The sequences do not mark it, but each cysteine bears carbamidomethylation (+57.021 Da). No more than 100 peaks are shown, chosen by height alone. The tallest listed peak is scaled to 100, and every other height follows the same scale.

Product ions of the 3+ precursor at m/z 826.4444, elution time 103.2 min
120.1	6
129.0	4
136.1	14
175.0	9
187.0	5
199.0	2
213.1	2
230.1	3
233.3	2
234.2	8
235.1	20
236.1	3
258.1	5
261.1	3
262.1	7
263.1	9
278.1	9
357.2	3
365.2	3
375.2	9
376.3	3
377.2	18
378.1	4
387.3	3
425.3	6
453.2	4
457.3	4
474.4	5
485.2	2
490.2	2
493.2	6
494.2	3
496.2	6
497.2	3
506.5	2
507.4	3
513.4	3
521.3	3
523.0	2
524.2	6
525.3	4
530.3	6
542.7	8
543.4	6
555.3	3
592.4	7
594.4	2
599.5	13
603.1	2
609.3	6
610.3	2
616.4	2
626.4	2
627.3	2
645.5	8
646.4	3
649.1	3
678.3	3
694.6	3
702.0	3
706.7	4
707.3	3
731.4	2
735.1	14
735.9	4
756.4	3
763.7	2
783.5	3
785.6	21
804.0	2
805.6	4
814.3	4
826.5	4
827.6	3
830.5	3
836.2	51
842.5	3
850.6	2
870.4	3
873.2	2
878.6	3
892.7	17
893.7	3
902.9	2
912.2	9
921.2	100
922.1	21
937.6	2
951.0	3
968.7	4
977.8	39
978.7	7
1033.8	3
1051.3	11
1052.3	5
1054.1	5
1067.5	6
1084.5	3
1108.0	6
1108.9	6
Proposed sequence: VYNFLGLTTGTIIPNLDDAQRR
Estimated confidence: 99%
Mods: none | Elemental formula: C110H177N31O34 | Calculated monoisotopic mass: 2476.3074 Da | Error: +1.6 ppm | Matched intensity: 54% | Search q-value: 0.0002 | Order not shown by the fragments: V1-Y2, G10-I12, P14-D18, A19-R21
Annotation: 120.1 (Imm-F); 136.1 (Imm-Y); 175.0 (y1); 235.1 (a2); 263.1 (b2); 377.2 (b3); 378.1 (b3 isotope); 530.3 (y4); 542.7 (y9^2); 599.5 (y10^2); 735.1 (y13^2); 785.6 (y14^2); 836.2 (y15^2); 892.7 (y16^2); 912.2 (y17-H2O^2); 921.2 (y17^2); 977.8 (y18^2); 1051.3 (y19^2); 1067.5 (y9-NH3); 1084.5 (y9)

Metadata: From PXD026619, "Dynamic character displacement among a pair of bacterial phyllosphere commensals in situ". The study covers Rhizobium sp. Leaf68 and Sphingomonas sp. Leaf257. The digest was prepared with trypsin. Spectra were acquired by HCD fragmentation; the instrument was Orbitrap Fusion. Low-resolution MS/MS; allow 0.5 m/z on fragment masses.